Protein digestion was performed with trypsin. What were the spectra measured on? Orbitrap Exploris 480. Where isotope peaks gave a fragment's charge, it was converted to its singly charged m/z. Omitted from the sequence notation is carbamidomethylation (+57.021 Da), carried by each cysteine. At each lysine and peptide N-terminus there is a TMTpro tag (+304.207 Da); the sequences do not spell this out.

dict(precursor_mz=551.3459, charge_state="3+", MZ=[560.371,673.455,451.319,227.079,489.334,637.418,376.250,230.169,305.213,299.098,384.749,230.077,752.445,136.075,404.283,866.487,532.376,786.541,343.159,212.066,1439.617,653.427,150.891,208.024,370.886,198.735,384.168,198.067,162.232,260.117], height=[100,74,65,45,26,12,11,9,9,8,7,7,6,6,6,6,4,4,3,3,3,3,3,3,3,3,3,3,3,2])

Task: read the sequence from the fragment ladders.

Given a precursor m/z of 551.3459 and a charge of 3+, the neutral mass equals 1651.016 Da.

Series: y; read from: C-terminus; start: water plus a proton (19.018):
y1 451.319: +432.301 = K(+304.21)
y(n) 637.418: +186.099 = a gap that could be W, or S + V
y(n) 752.445: +115.027 = D
y(n) 866.487: +114.042 = N
Intact peptide (MH+) less the final y ion: 785.54 = a gap of unknown composition

Here is the b series, read from the N-terminus and starting from a proton (1.007):
b1 376.250: +375.243 = A with the terminal +304.21
b2 489.334: +113.084 = L/I
b3 560.371: +71.037 = A
b4 673.455: +113.084 = L/I
b5 786.541: +113.086 = L/I

Putting the steps together: ALALLND<gap 186.099>K. This is not a full sequence. Mass does not tell L from I, so L stands for either.

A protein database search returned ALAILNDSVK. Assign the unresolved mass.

186.099: SV, 186.100 by calculation
The peptide's calculated mass is 1651.017 Da.

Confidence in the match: 99%
Fragment ions: int(ND) at 230.077, cleaved tag at 305.213, int(LND) at 343.159, b1 at 376.250, y1 at 451.319, b2 at 489.334, a3 at 532.376, b3 at 560.371, y3 at 637.418, b4 at 673.455, y4 at 752.445, b5 at 786.541, y5 at 866.487